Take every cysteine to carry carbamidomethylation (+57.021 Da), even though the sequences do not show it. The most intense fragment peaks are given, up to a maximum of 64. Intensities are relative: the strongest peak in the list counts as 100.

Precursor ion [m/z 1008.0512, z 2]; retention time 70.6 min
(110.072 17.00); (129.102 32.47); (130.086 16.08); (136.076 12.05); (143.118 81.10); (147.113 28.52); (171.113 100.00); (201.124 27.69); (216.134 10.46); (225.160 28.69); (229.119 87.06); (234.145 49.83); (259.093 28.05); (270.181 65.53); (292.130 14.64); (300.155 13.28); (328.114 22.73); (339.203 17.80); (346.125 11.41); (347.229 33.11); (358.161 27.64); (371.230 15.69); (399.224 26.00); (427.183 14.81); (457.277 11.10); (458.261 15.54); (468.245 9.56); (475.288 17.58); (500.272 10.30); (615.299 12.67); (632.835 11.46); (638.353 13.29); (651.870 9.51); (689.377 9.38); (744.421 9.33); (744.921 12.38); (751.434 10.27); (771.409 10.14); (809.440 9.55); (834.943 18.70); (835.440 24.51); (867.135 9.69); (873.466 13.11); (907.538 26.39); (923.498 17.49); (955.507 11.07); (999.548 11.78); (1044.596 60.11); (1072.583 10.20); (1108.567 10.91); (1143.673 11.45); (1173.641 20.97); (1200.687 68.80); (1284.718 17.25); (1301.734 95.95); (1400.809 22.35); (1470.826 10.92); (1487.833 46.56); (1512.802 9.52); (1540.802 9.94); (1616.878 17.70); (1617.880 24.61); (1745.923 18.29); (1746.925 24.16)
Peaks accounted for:
110.072	imm(H)
129.102	y1-H2O
130.086	y1-NH3
136.076	imm(Y)
143.118	a2
147.113	y1
171.113	b2
201.124	int(VT)
216.134	y2-H2O
229.119	int(VE)
234.145	y2
259.093	int(EE)
270.181	b3
292.130	int(YQ)
328.114	int(EES-H2O)
346.125	int(EES)
347.229	y3
358.161	int(VEE)
371.230	a4
399.224	b4
457.277	y4-H2O
458.261	y4-NH3
475.288	y4
615.299	b6
632.835	b12++
638.353	y5
689.377	b13++
744.421	y13++
744.921	y13++ iso1
751.434	y6
834.943	b15++
835.440	b15++ iso1
873.466	y15++
907.538	y7
1044.596	y8
1108.567	b11
1143.673	y9
1200.687	y10
1284.718	y11-NH3
1301.734	y11
1400.809	y12
1487.833	y13
1540.802	b14
1616.878	y14
1617.880	y14 iso1
1745.923	y15
1746.925	y15 iso1
Peptide call: GIVEESVTGVHRLYQLSK
Confidence: 99%
Lower-ranked matches: nothing close
PTMs: none | Stretches of unproven order: G1-I2

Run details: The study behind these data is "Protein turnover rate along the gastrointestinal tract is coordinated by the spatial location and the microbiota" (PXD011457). Organism(s): Mus musculus. Sample conditions: fraction: SAX fraction pH 3. Proteins were subjected to digestion with trypsin. How were the ions fragmented? By HCD.